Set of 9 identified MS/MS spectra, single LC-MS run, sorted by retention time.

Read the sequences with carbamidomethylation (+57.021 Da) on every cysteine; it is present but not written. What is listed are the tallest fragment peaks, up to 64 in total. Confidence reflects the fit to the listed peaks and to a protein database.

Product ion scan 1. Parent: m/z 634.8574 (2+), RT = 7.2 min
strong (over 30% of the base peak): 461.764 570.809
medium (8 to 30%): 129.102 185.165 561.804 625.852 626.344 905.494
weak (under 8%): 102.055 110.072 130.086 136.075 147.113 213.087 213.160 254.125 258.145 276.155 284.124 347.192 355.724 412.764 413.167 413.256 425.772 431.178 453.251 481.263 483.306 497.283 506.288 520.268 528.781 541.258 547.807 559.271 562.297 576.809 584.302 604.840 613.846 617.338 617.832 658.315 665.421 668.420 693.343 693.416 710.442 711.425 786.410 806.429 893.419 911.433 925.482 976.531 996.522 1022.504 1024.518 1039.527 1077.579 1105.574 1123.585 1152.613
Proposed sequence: VLNRARPDAEK (confident, 99%)
Error: +0.4 ppm
Matched intensity: 57%
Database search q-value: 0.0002
Species: Mus musculus
Ion assignments:
| m/z | ion |
|---|---|
| 461.76 | b8^2+ |
| 626.34 | precursor-NH3^2+ |
| 185.17 | a2 |
| 625.85 | precursor-H2O^2+ |
| 561.80 | b10^2+ |
| 905.49 | b8-NH3 |
| 129.10 | y1-H2O |
| 147.11 | y1 |
| 1039.53 | y9-NH3 |
| 693.42 | b6-NH3 |
| 559.27 | y5 |
| 213.16 | b2 |
| 1105.57 | b10-NH3 |
| 130.09 | y1-NH3 |
| 786.41 | y7 |
| 347.19 | y3 |
| 483.31 | b4 |
| 213.09 | internal PD |
| 976.53 | b9-NH3 |
| 355.72 | b6^2+ |
| 258.15 | y2-H2O |
| 576.81 | y10-NH3^2+ |
| 1152.61 | y10-NH3 |
| 520.27 | y9-NH3^2+ |
| 710.44 | b6 |
| 497.28 | b9^2+ |
| 413.17 | internal PDAE |
| 541.26 | y5-H2O |
| 284.12 | internal PDA |
| 453.25 | b8-NH3^2+ |
| 102.06 | immonium E |
| 276.16 | y2 |
| 925.48 | y8-NH3 |
| 528.78 | y9^2+ |

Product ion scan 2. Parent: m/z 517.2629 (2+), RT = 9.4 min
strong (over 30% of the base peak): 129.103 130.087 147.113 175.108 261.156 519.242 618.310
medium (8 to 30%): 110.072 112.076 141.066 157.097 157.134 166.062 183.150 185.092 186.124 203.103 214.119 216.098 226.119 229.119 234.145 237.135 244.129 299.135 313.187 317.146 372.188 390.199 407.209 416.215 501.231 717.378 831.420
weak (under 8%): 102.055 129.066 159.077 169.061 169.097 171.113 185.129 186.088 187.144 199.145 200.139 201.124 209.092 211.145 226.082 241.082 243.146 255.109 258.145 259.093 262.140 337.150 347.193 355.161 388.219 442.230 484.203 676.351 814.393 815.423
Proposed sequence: TTNVVEENK (confident, 99%)
Error: +2.4 ppm
Matched intensity: 73%
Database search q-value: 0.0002
Species: Mus musculus
Ion assignments:
| m/z | ion |
|---|---|
| 130.09 | y1-NH3 |
| 129.10 | y1-H2O |
| 175.11 | a2 |
| 618.31 | y5 |
| 261.16 | y2 |
| 147.11 | y1 |
| 519.24 | y4 |
| 203.10 | b2 |
| 186.12 | internal NV-CO |
| 214.12 | internal NV |
| 185.09 | b2-H2O |
| 831.42 | y7 |
| 372.19 | y3-H2O |
| 501.23 | y4-H2O |
| 216.10 | internal TN |
| 299.14 | b3-H2O |
| 390.20 | y3 |
| 717.38 | y6 |
| 229.12 | internal VE |
| 244.13 | y2-NH3 |
| 313.19 | internal NVV |
| 317.15 | b3 |
| 416.22 | b4 |
| 407.21 | y7-H2O^2+ |
| 259.09 | internal EE |
| 201.12 | internal VE-CO |
| 102.06 | immonium E |
| 814.39 | y7-NH3 |
| 243.15 | y2-H2O |
| 199.15 | internal VV |
| 442.23 | internal NVVE |
| 388.22 | a4 |
| 241.08 | internal EE-H2O |

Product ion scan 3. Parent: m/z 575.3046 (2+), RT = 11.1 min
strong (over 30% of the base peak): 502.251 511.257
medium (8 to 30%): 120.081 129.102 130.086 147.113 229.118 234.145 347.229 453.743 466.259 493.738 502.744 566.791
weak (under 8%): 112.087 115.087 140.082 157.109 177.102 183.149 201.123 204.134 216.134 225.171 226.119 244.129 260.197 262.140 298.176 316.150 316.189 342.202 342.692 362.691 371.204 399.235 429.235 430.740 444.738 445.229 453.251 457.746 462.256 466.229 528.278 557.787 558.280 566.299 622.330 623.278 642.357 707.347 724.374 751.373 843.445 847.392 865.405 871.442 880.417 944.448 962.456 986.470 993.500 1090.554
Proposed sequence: RLEERGFDK (confident, 99%)
Error: +0.7 ppm
Matched intensity: 41%
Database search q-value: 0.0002
Species: Mus musculus
Ion assignments:
| m/z | ion |
|---|---|
| 502.25 | b8^2+ |
| 129.10 | y1-H2O |
| 147.11 | y1 |
| 566.79 | precursor-NH3^2+ |
| 493.74 | b8-NH3^2+ |
| 120.08 | immonium F |
| 130.09 | y1-NH3 |
| 399.24 | b3 |
| 566.30 | precursor-H2O^2+ |
| 724.37 | b6-NH3 |
| 528.28 | b4 |
| 444.74 | b7^2+ |
| 342.69 | b5^2+ |
| 993.50 | y8 |
| 112.09 | immonium R-NH3 |
| 262.14 | y2 |
| 371.20 | b6^2+ |
| 751.37 | y6 |
| 622.33 | y5 |
| 986.47 | b8-NH3 |
| 362.69 | b6-NH3^2+ |
| 880.42 | y7 |
| 244.13 | y2-H2O |
| 871.44 | b7-NH3 |
| 466.23 | y4 |

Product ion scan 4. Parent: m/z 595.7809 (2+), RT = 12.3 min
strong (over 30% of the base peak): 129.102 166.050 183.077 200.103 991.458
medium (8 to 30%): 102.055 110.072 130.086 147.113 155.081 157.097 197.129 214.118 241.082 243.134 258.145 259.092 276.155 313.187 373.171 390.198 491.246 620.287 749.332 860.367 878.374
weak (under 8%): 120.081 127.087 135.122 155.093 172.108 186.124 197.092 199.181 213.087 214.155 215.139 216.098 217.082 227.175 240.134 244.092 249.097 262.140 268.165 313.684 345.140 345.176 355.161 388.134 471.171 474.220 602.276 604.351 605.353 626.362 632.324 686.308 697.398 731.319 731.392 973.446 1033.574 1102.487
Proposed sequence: AQLEEETNEK (confident, 99%)
Error: +0.8 ppm
Matched intensity: 71%
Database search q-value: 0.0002
Species: Mus musculus
Ion assignments:
| m/z | ion |
|---|---|
| 200.10 | b2 |
| 183.08 | b2-NH3 |
| 129.10 | y1-H2O |
| 991.46 | y8 |
| 491.25 | y4 |
| 147.11 | y1 |
| 878.37 | y7 |
| 390.20 | y3 |
| 749.33 | y6 |
| 102.06 | immonium E |
| 130.09 | y1-NH3 |
| 313.19 | b3 |
| 258.15 | y2-H2O |
| 620.29 | y5 |
| 243.13 | internal LE |
| 373.17 | y3-NH3 |
| 276.16 | y2 |
| 241.08 | internal EE-H2O |
| 860.37 | y7-H2O |
| 259.09 | internal EE |
| 215.14 | internal LE-CO |
| 345.14 | internal ETN |
| 216.10 | internal TN |
| 244.09 | internal NE |
| 474.22 | y4-NH3 |
| 731.32 | y6-H2O |
| 172.11 | a2 |
| 602.28 | y5-H2O |
| 1102.49 | y9-NH3 |
| 973.45 | y8-H2O |
| 388.13 | internal EEE |

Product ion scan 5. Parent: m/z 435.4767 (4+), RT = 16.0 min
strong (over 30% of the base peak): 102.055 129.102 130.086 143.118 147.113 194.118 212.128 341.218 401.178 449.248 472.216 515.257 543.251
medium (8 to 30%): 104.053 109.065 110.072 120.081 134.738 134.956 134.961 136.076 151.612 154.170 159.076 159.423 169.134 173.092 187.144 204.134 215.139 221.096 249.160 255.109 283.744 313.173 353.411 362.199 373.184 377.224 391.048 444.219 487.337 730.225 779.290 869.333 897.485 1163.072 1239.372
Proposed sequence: DREAAEGLGSHERAIK (fairly confident, 90%)
Error: +1.1 ppm
Matched intensity: 55%
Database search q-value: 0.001
Species: Mus musculus
Ion assignments:
| m/z | ion |
|---|---|
| 129.10 | y1-H2O |
| 472.22 | b4 |
| 102.06 | immonium E |
| 130.09 | y1-NH3 |
| 543.25 | b5 |
| 147.11 | y1 |
| 515.26 | a5 |
| 401.18 | b3 |
| 449.25 | y8^2+ |
| 255.11 | b2-NH3 |
| 444.22 | a4 |
| 110.07 | immonium H |
| 373.18 | a3 |
| 897.49 | y8 |
| 377.22 | y6^2+ |
| 487.34 | y4 |

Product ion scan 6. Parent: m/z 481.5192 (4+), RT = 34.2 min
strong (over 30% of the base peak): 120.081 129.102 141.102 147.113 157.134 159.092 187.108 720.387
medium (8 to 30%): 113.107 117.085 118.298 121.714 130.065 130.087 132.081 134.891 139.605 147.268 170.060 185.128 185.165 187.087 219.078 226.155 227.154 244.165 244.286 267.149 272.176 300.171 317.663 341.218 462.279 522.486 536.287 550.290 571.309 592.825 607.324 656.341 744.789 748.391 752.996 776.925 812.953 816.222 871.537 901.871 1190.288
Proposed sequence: IWALGGVTSDRQRAAPPK (fairly confident, 90%)
Error: -0.5 ppm
Matched intensity: 37%
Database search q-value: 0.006
Species: Mus musculus
Ion assignments:
| m/z | ion |
|---|---|
| 720.39 | y14^2+ |
| 159.09 | immonium W |
| 129.10 | y1-H2O |
| 147.11 | y1 |
| 244.17 | y2 |
| 341.22 | y3 |
| 776.93 | y15^2+ |
| 462.28 | y8^2+ |
| 272.18 | a2 |
| 130.09 | y1-NH3 |
| 226.16 | y2-H2O |
| 300.17 | b2 |

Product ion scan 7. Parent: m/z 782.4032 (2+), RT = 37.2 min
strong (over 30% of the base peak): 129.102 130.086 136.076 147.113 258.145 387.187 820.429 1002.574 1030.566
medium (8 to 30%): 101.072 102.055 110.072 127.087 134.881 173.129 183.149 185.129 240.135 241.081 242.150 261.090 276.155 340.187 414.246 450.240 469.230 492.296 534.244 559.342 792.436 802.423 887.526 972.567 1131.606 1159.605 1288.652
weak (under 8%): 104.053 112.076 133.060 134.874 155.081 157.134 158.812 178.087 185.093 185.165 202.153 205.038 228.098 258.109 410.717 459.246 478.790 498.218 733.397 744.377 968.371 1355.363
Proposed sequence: GSLRFTASPLEEEK (confident, 99%)
Error: -1.4 ppm
Matched intensity: 68%
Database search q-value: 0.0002
Species: Mus musculus
Ion assignments:
| m/z | ion |
|---|---|
| 147.11 | y1 |
| 129.10 | y1-H2O |
| 820.43 | b8 |
| 130.09 | y1-NH3 |
| 258.15 | b3 |
| 1002.57 | a10 |
| 387.19 | y3-H2O |
| 1030.57 | b10 |
| 240.14 | b3-H2O |
| 102.06 | immonium E |
| 1159.61 | b11 |
| 792.44 | a8 |
| 276.16 | y2 |
| 450.24 | b9-H2O^2+ |
| 1288.65 | b12 |
| 802.42 | b8-H2O |
| 414.25 | b4 |
| 469.23 | internal PLEE |
| 340.19 | internal PLE |
| 534.24 | y4 |
| 459.25 | b9^2+ |
| 185.09 | internal SP |
| 744.38 | y6 |
| 733.40 | b7 |
| 410.72 | b8^2+ |

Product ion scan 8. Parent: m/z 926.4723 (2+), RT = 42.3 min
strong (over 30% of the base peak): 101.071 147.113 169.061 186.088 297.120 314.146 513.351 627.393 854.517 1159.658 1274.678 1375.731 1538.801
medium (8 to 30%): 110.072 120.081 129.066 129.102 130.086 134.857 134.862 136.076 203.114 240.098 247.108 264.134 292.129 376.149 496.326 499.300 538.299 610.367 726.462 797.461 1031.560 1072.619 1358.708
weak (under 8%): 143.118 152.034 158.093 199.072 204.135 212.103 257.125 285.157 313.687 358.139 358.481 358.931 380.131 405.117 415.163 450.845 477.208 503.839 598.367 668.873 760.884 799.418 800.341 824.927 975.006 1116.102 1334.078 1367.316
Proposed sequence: GQQYTDSFAQVNPLRK (confident, 99%)
Error: +1.4 ppm
Matched intensity: 75%
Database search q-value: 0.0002
Ion assignments:
| m/z | ion |
|---|---|
| 186.09 | b2 |
| 101.07 | immonium Q |
| 314.15 | b3 |
| 1375.73 | y12 |
| 627.39 | y5 |
| 513.35 | y4 |
| 1159.66 | y10 |
| 297.12 | b3-NH3 |
| 169.06 | b2-NH3 |
| 1538.80 | y13 |
| 147.11 | y1 |
| 1274.68 | y11 |
| 854.52 | y7 |
| 130.09 | y1-NH3 |
| 726.46 | y6 |
| 292.13 | internal QY |
| 264.13 | internal QY-CO |
| 610.37 | y5-NH3 |
| 129.10 | y1-H2O |
| 136.08 | immonium Y |
| 120.08 | immonium F |
| 496.33 | y4-NH3 |
| 1072.62 | y9 |
| 1358.71 | y12-NH3 |
| 477.21 | b4 |
| 212.10 | internal NP |
| 824.93 | y14-H2O^2+ |
| 158.09 | a2 |
| 257.13 | internal QQ |

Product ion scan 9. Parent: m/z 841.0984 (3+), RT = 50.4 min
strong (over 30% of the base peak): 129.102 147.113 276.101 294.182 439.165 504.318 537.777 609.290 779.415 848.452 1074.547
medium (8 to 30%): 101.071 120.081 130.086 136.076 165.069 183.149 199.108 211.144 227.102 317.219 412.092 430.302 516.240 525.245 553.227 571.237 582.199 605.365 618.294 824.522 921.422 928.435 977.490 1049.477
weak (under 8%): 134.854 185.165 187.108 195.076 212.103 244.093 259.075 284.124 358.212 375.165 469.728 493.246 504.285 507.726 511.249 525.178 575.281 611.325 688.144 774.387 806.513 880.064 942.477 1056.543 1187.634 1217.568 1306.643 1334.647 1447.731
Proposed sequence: M(ox)QYPRQTQVSVLPEGGETPLFK (confident, 99%)
Error: +2.0 ppm
Matched intensity: 79%
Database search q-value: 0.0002
Species: Mus musculus
Ion assignments:
| m/z | ion |
|---|---|
| 1074.55 | y10 |
| 504.32 | y4 |
| 609.29 | b10-H2O^2+ |
| 276.10 | b2 |
| 537.78 | y10^2+ |
| 439.17 | b3 |
| 848.45 | y8 |
| 147.11 | y1 |
| 294.18 | y2 |
| 129.10 | y1-H2O |
| 199.11 | internal TP |
| 101.07 | immonium Q |
| 227.10 | internal PE |
| 211.14 | internal LP |
| 525.25 | b8^2+ |
| 571.24 | internal PEGGET |
| 977.49 | y9 |
| 516.24 | b8-H2O^2+ |
| 130.09 | y1-NH3 |
| 136.08 | immonium Y |
| 183.15 | internal LP-CO |
| 618.29 | b10^2+ |
| 605.37 | y5 |
| 1049.48 | b8 |
| 120.08 | immonium F |
| 921.42 | b7 |
| 1217.57 | b10-H2O |
| 611.33 | internal PRQTQ |
| 259.08 | b2-NH3 |
| 212.10 | b2-CH4SO |
| 187.11 | internal VS |
| 375.17 | b3-CH4SO |
| 1056.54 | y10-H2O |
| 358.21 | internal PLF |
| 244.09 | internal EGG |
| 1447.73 | b12 |
| 1334.65 | b11 |
| 284.12 | internal PEG |
| 1187.63 | y11 |

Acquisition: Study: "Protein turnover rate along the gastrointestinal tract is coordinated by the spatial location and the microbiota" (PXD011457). Species of origin: Mus musculus. Epithelial cells were lysed in boiling SDS buffer, digested with LysC by FASP and fractionated by SAX into pH fractions. Mucus samples were prepared by FASP with guanidinium chloride. Analysis was by nanoLC-MS/MS on a Q Exactive. Conditions of this sample: treatment: germ-free. Fragmentation was carried out by HCD.